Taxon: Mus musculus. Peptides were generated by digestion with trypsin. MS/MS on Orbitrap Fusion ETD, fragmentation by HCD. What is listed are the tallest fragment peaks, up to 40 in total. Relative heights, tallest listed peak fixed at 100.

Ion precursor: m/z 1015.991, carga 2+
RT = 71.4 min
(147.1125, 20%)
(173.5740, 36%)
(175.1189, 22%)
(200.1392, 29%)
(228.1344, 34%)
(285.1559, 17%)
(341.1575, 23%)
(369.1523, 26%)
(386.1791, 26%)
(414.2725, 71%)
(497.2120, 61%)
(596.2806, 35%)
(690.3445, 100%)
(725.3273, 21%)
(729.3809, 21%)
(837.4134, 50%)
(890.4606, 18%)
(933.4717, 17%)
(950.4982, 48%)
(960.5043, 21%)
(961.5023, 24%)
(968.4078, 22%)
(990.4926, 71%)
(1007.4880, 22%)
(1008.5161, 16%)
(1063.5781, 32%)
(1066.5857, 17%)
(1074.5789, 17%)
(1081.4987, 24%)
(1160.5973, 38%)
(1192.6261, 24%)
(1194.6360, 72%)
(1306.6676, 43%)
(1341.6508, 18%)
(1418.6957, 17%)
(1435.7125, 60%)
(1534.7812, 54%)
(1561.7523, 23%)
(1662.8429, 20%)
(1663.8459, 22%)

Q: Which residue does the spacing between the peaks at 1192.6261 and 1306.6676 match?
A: The gap amounts to 114.0415; the matching residue is asparagine (N) at residue mass 114.0429.

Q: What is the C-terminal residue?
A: That is arginine (R).

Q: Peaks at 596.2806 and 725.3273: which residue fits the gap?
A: Gap of 129.0467 observed, consistent with residue mass 129.0426 for glutamate (E).

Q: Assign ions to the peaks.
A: 175.1189 is y1 +R | 690.3445 is y6 | 837.4134 is y7 +F | 950.4982 is y8 +L | 1063.5781 is y9 +I | 1192.6261 is y10 +E | 1306.6676 is y11 +N | 1435.7125 is y12 +E | 1534.7812 is y13 +V | 1662.8429 is y14 +Q | 369.1523 is b4 | 497.2120 is b5 +Q | 596.2806 is b6 +V | 725.3273 is b7 +E | 968.4078 is b9 +NE | 1081.4987 is b10 +I | 1341.6508 is b12 +LF | 933.4717 is y8-NH3 | 1418.6957 is y12-NH3 | 341.1575 is a4 | 1007.4880 is precursor-NH3 2+ | 1663.8459 is y14 13C

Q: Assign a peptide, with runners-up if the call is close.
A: GSSHQVENEILFPGC(+45.99)VLR
ID confidence: high
Close rivals: -
Likely co-fragmented peptide: NIGWGTDQGIGGFGEEPGIK, 2+, precursor 1016.49. Ions: 147.1125 is y1 | 228.1344 is b2 | 285.1559 is b3 | 414.2725 is y4 | 729.3809 is y7 | 990.4926 is y10 | 1160.5973 is y12 | 1561.7523 is y16